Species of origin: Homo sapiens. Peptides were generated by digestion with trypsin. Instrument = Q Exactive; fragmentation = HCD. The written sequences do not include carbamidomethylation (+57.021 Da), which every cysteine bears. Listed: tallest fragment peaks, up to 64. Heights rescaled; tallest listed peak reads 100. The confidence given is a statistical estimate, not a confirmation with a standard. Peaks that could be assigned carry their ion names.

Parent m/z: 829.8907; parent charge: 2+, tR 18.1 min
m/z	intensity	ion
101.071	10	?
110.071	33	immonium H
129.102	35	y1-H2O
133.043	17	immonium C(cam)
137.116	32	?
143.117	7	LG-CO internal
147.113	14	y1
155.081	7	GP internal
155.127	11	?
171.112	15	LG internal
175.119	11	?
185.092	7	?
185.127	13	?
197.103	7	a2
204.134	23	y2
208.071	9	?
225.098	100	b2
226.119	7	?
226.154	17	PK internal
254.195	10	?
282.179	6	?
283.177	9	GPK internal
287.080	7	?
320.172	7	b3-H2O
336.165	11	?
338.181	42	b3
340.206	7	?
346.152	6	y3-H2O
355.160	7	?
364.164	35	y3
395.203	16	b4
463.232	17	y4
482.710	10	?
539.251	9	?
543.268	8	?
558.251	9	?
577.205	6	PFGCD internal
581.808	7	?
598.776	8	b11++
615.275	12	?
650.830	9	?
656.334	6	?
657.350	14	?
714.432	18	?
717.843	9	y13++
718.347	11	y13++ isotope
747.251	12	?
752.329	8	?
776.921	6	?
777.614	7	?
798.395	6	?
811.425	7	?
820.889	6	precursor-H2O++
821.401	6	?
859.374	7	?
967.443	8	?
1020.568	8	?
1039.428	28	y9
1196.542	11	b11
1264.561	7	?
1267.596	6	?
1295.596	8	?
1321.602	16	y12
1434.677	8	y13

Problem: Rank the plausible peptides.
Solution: SHLGPKPFGCDVCGK (almost certain)

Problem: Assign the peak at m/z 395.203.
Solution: m/z 395.203 corresponds to b4, i.e. the first 4 residues (SHLG), charge 1+.

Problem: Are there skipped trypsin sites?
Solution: No, none.

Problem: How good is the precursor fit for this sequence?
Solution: The error is -2.2 ppm, given a calculated m/z of 829.8925.

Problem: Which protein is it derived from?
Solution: Zinc finger protein 48 (ZNF48, Q96MX3), residues 296 to 310.